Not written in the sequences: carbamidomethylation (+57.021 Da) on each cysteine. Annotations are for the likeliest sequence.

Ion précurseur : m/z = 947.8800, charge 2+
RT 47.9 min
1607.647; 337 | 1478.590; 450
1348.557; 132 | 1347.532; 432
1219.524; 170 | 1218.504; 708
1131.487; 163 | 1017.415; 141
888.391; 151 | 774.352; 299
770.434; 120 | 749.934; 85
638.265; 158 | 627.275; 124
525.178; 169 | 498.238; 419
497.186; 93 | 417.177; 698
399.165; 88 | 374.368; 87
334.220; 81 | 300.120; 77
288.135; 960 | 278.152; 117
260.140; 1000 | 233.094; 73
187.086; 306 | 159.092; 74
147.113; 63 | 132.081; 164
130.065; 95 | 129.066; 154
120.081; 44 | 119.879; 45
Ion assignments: 147.113 is y1 +K, 278.152 is y2 +M, 498.238 is y4 +GY, 627.275 is y5 +E, 774.352 is y6 +F, 888.391 is y7 +N, 1017.415 is y8 +E, 1131.487 is y9 +N, 1218.504 is y10 +S, 1347.532 is y11 +E, 1478.590 is y12 +M, 1607.647 is y13 +E, 288.135 is b2 +TW, 417.177 is b3 +E, 399.165 is b3-H2O, 260.140 is a2, 120.081 is immonium F, 159.092 is immonium W
Best match: TWEMESNENFEGYMK (probable)
Molecular formula: C82H115N19O29S2 | Intensity explained: 76% | Bond coverage: 12 of 14 | Source protein: Retinol-binding protein 2 (RBP2, P50120) | Position in protein: 8-22 | Taxon: Homo sapiens | Observed mass: 1893.745 Da | Residues whose order the peaks leave open: T1-W2, G12-Y13

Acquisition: Origin (species): Homo sapiens. Fragmented by HCD.